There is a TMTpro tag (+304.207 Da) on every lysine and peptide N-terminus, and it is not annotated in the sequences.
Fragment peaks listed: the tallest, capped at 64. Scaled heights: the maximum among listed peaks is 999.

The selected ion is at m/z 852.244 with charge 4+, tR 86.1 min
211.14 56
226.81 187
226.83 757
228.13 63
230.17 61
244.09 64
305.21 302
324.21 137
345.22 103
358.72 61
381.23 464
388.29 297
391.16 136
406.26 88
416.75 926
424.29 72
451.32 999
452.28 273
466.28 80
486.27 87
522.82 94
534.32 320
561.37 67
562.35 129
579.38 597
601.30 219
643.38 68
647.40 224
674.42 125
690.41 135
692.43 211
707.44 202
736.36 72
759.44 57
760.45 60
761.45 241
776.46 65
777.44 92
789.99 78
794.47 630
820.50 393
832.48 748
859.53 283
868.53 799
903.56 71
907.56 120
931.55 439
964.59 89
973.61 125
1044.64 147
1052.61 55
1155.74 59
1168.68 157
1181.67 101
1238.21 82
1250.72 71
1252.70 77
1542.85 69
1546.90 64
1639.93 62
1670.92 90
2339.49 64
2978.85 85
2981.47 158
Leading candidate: TQLNAVLGTTKPIFQDYLSQQK (confidence 99%)
Modified residues: only the fixed ones | Chemical formula: C136[13C]21H256N32[15N]6O44 | Theoretical neutral mass: 3404.9489 Da | Explained intensity: 62% | Cleavages seen: 15 of 21 | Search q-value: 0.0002 | From protein: Sigma factor sigB regulation protein rsbU (rsbU, Q6MKI6) | Position in protein: 60-81 | Organism: Bdellovibrio bacteriovorus | Precursor neutral mass: 3404.947 Da
Assigned peaks:
451.32 y1
868.53 b11^2
832.48 b5
794.47 y4
579.38 y2
931.55 b6
534.32 b2
305.21 tag ion
859.53 b11-H2O^2
761.45 b4
647.40 b3
601.30 PIFQD internal
692.43 GTTK internal
707.44 y3
1168.68 b16^2
1044.64 b7
391.16 FQD internal
690.41 y3-NH3
562.35 y2-NH3
973.61 b13^2
907.56 y5
1181.67 y15^2
777.44 y4-NH3
1670.92 y11
964.59 b13-H2O^2
406.26 b1
486.27 PIFQ internal
1238.21 y16^2
903.56 a6
561.37 y2-H2O
776.46 y4-H2O
244.09 QD internal
228.13 LN internal
211.14 PI internal
1052.61 y6-H2O

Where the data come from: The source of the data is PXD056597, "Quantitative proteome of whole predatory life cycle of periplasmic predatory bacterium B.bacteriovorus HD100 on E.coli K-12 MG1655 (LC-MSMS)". Species: Bdellovibrio bacteriovorus HD100. Protein digestion was performed with trypsin. MS used: Orbitrap Fusion Lumos.